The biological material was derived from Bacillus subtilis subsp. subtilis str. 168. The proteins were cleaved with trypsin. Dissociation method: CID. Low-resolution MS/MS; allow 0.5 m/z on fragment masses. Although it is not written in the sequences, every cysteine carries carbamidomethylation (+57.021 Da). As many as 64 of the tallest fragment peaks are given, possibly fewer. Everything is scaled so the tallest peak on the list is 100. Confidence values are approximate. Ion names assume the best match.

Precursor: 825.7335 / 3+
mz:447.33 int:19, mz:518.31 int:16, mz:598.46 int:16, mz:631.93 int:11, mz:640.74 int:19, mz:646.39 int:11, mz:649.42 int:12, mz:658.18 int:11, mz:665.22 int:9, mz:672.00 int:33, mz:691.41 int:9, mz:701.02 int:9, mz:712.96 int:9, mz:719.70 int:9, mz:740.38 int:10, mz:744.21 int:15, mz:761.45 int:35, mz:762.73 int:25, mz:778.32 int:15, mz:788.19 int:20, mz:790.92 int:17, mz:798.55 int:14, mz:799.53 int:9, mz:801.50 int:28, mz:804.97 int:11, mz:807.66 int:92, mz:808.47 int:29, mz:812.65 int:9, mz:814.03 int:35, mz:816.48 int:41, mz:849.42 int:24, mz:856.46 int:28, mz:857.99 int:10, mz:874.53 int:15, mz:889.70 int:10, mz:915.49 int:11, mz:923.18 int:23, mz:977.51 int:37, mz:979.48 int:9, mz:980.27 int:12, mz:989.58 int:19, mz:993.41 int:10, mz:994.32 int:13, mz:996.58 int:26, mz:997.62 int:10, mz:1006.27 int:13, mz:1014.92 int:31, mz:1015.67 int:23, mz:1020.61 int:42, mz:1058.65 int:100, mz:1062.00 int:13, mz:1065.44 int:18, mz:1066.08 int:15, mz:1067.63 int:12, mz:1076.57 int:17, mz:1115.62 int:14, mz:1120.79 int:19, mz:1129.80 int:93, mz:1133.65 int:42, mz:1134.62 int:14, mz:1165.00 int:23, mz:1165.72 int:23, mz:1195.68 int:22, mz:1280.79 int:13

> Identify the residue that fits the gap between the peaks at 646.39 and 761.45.
Spacing 115.06 -> aspartate (D), residue mass 115.03.

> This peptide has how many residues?
It contains 22 residues.

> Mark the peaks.
447.33 y4
518.31 y5 or b4-H2O
598.46 b10^2
646.39 y6
649.42 b5
672.00 b11^2
691.41 b12-H2O^2
740.38 y14^2
744.21 b13^2
761.45 y7
801.50 b14^2
814.03 y15^2
849.42 b7 or y16^2
857.99 b15^2
874.53 y8
915.49 b16^2
979.48 b17^2 or b8-NH3
989.58 y9
996.58 b8
997.62 b8 iso1
1014.92 b18^2
1067.63 b9
1076.57 y10
1120.79 b20-H2O^2
1129.80 b20^2
1133.65 y11
1134.62 y11 iso1
1195.68 b10
1280.79 y12

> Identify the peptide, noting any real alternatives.
SYRELEAFAQFGSDLDQATQAK
Estimated confidence: 99%